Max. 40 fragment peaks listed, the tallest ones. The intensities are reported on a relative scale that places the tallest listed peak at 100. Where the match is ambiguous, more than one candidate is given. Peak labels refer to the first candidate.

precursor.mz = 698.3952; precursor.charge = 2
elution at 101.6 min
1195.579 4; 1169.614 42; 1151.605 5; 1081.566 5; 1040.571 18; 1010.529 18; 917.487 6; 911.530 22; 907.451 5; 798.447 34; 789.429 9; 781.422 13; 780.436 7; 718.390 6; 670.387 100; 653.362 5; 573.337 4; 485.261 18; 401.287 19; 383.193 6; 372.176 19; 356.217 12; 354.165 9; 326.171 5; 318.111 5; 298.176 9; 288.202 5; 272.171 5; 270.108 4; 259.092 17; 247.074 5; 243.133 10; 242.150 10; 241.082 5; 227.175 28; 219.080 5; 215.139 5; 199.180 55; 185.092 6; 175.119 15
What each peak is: [(175.119, "y1 +R"), (288.202, "y2 +I"), (401.287, "y3 +L"), (573.337, "y5 +GD"), (670.387, "y6 +P"), (798.447, "y7 +Q"), (911.530, "y8 +L"), (1040.571, "y9 +E"), (1169.614, "y10 +E"), (227.175, "b2 +LI"), (356.217, "b3 +E"), (485.261, "b4 +E"), (653.362, "y6-NH3"), (780.436, "y7-H2O"), (781.422, "y7-NH3"), (1151.605, "y10-H2O"), (199.180, "a2"), (215.139, "internal-IE-CO"), (241.082, "internal-EE-H2O"), (242.150, "internal-LQ"), (243.133, "internal-IE"), (259.092, "internal-EE"), (270.108, "internal-PGD"), (354.165, "internal-IEE-H2O"), (372.176, "internal-IEE"), (383.193, "internal-PGDL")]
Assignment: LIEELQPGDLIR
Confidence: 99%
Could also be: none
Monoisotopic mass: 1394.7769 Da; Error: -0.8 ppm; Share of listed intensity explained: 84%; Bonds covered: 9 of 11; Source protein: Hedgehog/Intein (Hint) domain-containing protein (SPO2161, Q5LRG7); Precursor neutral mass: 1394.776 Da
Likely also present: MADYQAMVAELR, charge 2, m/z 699.33; its peaks: b3 318.111, y6 718.390, y7 789.429, y8 917.487, y10 1195.579

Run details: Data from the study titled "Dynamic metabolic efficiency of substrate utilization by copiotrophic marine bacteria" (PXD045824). The study covers Alteromonas macleodii and Ruegeria pomeroyi DSS-3. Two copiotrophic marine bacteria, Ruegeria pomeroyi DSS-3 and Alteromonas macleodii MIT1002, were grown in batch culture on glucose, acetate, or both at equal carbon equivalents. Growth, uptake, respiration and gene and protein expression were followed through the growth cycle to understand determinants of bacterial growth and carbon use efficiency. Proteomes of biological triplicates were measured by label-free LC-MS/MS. Protein extracts, tryptic digest; trap and C18 Reprosil-Gold nanoLC column, 190 min formic acid/acetonitrile gradient; Orbitrap Fusion, orbitrap MS1 at 240000 resolution, data-dependent ion-trap MS/MS, label-free. Sample details: strain: DSS-3; material: cells; medium: acetate. Proteolytic enzyme: trypsin. Instrument for these spectra: Orbitrap Fusion.